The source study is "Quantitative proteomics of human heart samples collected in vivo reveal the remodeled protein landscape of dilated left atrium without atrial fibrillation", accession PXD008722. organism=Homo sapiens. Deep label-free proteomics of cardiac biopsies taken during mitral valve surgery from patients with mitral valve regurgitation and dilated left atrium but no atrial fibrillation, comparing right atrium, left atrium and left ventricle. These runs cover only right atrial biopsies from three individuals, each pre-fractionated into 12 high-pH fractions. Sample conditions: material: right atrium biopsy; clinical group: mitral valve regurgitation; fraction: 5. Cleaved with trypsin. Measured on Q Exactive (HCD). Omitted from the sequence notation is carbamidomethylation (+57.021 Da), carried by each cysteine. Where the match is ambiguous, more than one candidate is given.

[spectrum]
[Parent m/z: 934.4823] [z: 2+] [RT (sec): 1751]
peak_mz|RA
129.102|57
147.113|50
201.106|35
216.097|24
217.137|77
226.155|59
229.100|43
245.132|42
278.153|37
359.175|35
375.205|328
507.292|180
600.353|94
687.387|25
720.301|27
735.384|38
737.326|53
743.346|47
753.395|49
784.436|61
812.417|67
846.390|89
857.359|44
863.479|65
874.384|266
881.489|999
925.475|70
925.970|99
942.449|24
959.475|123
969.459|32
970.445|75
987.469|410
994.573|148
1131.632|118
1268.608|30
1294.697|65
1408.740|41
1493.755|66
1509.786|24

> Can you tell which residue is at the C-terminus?
K, lysine.

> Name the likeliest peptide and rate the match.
{"MLNTNYHLPPSPKPMK": "near certain"}

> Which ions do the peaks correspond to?
147.113 -> y1, 278.153 -> y2, 375.205 -> y3, 600.353 -> y5, 687.387 -> y6, 784.436 -> y7, 881.489 -> y8, 994.573 -> y9, 1131.632 -> y10, 1294.697 -> y11, 1408.740 -> y12, 1509.786 -> y13, 812.417 -> y14++, 245.132 -> b2, 359.175 -> b3, 737.326 -> b6, 874.384 -> b7, 987.469 -> b8, 1268.608 -> b11, 1493.755 -> b13, 129.102 -> y1-H2O, 863.479 -> y8-H2O, 720.301 -> b6-NH3, 857.359 -> b7-NH3, 969.459 -> b8-H2O, 970.445 -> b8-NH3, 217.137 -> a2, 846.390 -> a7, 959.475 -> a8, 925.475 -> parent-H2O++, 925.970 -> parent-NH3++, 201.106 -> int. PM-CO, 216.097 -> int. NT, 226.155 -> int. PK, 229.100 -> int. PM, 507.292 -> int. PPSPK

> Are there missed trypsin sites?
No.

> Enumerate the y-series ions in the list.
y1, y2, y3, y5, y6, y7, y8, y9, y10, y11, y12, y13 and y14.